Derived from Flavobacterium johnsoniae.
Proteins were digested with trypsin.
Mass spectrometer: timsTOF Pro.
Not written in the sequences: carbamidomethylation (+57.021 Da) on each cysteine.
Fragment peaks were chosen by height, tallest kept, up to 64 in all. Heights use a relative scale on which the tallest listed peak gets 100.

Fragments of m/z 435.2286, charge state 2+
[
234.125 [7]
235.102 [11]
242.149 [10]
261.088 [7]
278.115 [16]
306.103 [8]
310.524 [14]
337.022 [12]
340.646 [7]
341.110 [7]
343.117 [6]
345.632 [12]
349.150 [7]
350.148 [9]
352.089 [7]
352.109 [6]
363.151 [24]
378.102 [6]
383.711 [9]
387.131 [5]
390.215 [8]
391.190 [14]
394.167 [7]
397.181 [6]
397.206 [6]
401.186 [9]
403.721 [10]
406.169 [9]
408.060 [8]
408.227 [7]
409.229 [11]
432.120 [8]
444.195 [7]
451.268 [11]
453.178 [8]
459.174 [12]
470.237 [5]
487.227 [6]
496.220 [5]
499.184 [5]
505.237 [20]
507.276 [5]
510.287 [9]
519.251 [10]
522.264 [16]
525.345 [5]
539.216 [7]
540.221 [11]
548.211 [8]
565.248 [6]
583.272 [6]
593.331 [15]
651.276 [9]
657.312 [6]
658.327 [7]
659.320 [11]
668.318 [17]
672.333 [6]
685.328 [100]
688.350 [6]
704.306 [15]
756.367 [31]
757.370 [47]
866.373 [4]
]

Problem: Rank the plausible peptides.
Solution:
- LAYNFNK, probability 0.95

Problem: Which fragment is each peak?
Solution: 408.227 y3, 522.264 y4, 685.328 y5, 756.367 y6, 390.215 y3-H2O, 391.190 y3-NH3, 505.237 y4-NH3, 349.150 int(AYN), 496.220 int(AYNF)

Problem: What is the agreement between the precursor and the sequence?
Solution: Calculated m/z: 435.2294; error: -1.9 ppm.

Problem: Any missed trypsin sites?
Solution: It has none.